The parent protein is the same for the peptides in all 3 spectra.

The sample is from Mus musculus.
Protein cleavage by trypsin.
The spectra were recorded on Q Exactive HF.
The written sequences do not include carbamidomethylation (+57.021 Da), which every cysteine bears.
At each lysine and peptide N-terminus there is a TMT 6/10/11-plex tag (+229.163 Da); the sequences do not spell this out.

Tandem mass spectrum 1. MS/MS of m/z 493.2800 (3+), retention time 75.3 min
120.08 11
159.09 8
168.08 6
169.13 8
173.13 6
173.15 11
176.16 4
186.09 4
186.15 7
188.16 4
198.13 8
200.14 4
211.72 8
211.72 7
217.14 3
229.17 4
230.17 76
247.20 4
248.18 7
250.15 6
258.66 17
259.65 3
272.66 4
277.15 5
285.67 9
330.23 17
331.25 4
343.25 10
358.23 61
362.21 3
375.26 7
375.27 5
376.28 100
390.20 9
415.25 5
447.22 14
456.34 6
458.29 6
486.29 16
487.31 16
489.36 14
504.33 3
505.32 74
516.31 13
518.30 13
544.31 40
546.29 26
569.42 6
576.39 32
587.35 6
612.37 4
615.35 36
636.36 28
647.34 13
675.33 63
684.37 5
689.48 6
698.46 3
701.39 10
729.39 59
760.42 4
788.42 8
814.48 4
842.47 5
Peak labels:
159.09 immonium W
186.09 internal AN
230.17 intact tag
330.23 a1
358.23 b1
376.28 y1
487.31 y2-H2O
505.32 y2
516.31 a2
544.31 b2
587.35 a3
615.35 b3
636.36 y3
701.39 a4
729.39 b4
814.48 a5
842.47 b5
Best match: QWANLMEK
How sure: 99%
Could also be: none

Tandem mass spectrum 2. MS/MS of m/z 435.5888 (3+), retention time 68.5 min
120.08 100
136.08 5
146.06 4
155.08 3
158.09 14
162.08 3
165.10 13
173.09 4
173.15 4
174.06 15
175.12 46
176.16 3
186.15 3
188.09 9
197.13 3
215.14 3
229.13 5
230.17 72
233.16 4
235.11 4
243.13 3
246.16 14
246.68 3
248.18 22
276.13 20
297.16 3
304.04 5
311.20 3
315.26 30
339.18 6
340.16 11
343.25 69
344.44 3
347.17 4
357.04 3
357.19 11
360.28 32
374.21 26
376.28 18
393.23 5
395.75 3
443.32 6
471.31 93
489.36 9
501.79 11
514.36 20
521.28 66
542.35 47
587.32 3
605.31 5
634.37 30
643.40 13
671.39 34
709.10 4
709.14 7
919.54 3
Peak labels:
120.08 immonium F
158.09 y1-NH3
175.12 y1
215.14 internal EI-CO
229.13 y2-NH3
230.17 intact tag
243.13 internal EI
246.16 y2
276.13 internal FQ
315.26 a1
343.25 b1
347.17 internal FQA
357.19 y3-NH3
374.21 y3
443.32 a2
471.31 b2
514.36 a3
521.28 y4
542.35 b3
634.37 y5
643.40 a4
671.39 b4
Best match: LQAEIFQAR
How sure: 99%
Could also be: none

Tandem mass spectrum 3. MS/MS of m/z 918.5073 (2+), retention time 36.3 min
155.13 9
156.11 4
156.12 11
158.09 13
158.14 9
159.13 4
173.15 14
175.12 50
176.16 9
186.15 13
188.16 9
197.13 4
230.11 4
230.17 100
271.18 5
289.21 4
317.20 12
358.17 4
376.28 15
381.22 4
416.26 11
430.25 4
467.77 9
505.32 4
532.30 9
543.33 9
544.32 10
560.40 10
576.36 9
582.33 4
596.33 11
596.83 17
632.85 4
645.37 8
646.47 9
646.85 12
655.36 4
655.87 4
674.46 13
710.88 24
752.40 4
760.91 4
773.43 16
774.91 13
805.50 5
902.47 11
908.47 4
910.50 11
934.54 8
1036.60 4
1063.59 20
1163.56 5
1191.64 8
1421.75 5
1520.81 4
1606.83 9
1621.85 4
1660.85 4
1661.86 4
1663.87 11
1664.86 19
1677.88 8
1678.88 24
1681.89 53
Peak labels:
158.09 y1-NH3
175.12 y1
230.17 intact tag
271.18 y2-NH3
289.21 a1
317.20 b1
358.17 internal QTQ
416.26 y3
532.30 b5++
544.32 y4
596.33 b6++
645.37 y5
646.47 a2
646.85 b7++
674.46 b2
710.88 b8++
773.43 y6
774.91 b9++
805.50 b3
902.47 y7
934.54 b4
1063.59 b5
1191.64 b6
Best match: SKMEEQTQQIR
How sure: 99%
Could also be: none

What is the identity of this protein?
Apolipoprotein E (Apoe, P08226).

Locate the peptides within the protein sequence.
SKMEEQTQQIR (251-261), LQAEIFQAR (262-270), QWANLMEK (285-292).

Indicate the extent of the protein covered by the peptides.
28 of 311 residues, which is 9%.